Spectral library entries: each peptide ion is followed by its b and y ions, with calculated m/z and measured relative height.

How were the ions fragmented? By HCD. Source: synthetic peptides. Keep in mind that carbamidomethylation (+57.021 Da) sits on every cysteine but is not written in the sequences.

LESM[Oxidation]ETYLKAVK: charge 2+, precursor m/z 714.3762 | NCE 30
147.113  33 y1
243.134  51 b2
246.181  17 y2
317.218  25 y3
330.166  7 b3
445.313  20 y4
549.797  7 y9^2
556.271  5 b9^2
558.397  14 y5
593.313  100 y10^2
657.834  27 y11^2
721.461  7 y6
822.508  26 y7
951.551  40 y8
1098.586  8 y9
1182.571  6 b10
1185.618  45 y10

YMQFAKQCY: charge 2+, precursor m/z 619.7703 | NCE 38
182.081  63 y1
295.111  46 b2
342.112  74 y2
423.170  40 b3
470.170  32 y3
598.265  100 y4
669.302  67 y5
816.371  38 y6
944.429  6 y7

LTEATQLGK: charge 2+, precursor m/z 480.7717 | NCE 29
147.113  4 y1
204.134  15 y2
215.139  36 b2
317.218  16 y3
344.182  2 b3
415.219  5 b4
424.230  6 y8^2
445.277  7 y4
546.325  20 y5
617.362  45 y6
644.325  2 b6
746.404  100 y7
847.452  56 y8

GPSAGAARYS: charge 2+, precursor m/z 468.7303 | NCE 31
155.081  31 b2
242.114  21 b3
269.113  2 y2
313.151  3 b4
425.214  4 y3
440.220  8 y9^2
496.251  17 y4
567.289  20 y5
624.310  100 y6
668.347  2 b8
695.347  60 y7
782.379  94 y8